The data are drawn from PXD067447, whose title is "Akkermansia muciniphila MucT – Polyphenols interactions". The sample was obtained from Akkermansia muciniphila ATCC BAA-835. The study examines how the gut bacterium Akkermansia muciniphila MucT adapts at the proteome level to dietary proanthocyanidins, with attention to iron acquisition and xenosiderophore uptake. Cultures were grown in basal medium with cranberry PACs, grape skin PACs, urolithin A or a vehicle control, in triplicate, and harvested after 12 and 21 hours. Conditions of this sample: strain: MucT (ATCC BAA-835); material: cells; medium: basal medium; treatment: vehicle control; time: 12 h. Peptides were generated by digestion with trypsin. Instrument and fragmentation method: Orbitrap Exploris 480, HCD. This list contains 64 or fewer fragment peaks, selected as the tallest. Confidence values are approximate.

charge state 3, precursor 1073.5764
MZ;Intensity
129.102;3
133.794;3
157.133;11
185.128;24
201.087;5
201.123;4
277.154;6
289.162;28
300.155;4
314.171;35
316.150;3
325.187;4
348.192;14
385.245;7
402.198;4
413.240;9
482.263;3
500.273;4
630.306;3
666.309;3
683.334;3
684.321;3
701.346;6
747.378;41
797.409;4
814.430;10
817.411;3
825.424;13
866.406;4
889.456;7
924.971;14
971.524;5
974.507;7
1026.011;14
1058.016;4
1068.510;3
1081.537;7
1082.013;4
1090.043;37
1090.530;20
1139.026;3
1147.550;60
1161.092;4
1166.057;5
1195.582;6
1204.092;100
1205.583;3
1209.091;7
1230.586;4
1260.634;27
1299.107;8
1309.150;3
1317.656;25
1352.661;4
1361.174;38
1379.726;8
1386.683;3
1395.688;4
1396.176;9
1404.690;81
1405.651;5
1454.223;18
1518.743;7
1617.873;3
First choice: LYAIPNLLTYDPVQPDLSGKENAVLYVGR
Posterior probability: 60%
Next best: something else (40%)
Neutral mass: 3217.707 Da
Assignments: 277.154 is b2; 348.192 is b3; 971.524 is y18²⁺; 1161.092 is y21²⁺; 1379.726 is y25²⁺; 1617.873 is y15
Probably co-isolated: LAEVSSNIIDQCVAQGVPFGREYGGLLDNR (3+), giving 185.128 is b2; 289.162 is y2; 314.171 is b3; 413.240 is b4; 500.273 is b5; 701.346 is b7; 814.430 is b8